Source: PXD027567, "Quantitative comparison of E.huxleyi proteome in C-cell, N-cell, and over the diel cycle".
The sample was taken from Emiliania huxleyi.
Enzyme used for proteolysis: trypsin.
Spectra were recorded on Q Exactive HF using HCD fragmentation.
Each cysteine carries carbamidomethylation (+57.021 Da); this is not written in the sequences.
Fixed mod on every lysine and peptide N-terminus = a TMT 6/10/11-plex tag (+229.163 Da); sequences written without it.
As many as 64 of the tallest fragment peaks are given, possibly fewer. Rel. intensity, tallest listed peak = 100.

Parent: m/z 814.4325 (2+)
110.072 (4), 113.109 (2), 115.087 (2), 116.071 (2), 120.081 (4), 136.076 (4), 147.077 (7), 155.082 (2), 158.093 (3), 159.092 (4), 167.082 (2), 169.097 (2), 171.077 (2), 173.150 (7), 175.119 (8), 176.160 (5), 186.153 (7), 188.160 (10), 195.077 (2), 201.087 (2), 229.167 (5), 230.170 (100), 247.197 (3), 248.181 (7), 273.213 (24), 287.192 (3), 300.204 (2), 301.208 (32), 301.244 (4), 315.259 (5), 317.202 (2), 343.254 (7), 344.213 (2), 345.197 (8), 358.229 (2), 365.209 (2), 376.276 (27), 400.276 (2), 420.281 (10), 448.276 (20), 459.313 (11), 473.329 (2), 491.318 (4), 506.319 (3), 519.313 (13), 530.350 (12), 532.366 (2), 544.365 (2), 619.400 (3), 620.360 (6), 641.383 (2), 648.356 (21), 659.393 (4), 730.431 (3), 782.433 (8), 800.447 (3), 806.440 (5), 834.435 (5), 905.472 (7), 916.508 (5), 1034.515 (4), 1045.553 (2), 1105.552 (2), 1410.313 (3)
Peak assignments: 376.276 [y1], 301.208 [b1], 448.276 [b2], 519.313 [b3], 648.356 [b4], 834.435 [b5], 905.472 [b6], 1034.515 [b7], 1105.552 [b8], 459.313 [y2-CH4SO], 530.350 [y3-CH4SO], 659.393 [y4-CH4SO], 730.431 [y5-CH4SO], 916.508 [y6-CH4SO], 1045.553 [y7-CH4SO], 273.213 [a1], 420.281 [a2], 491.318 [a3], 620.360 [a4], 806.440 [a5], 782.433 [prec-CH4SO^2], 120.081 [imm. F], 159.092 [imm. W], 230.170 [cleaved tag]
Best match: AFAEWAEAM[Oxidation]K (0.99)
Modified residues: oxidation on M9
Theoretical neutral mass: 1626.8482 Da
Precursor error: +1.4 ppm
Share of listed intensity explained: 70%
Measured neutral mass: 1626.850 Da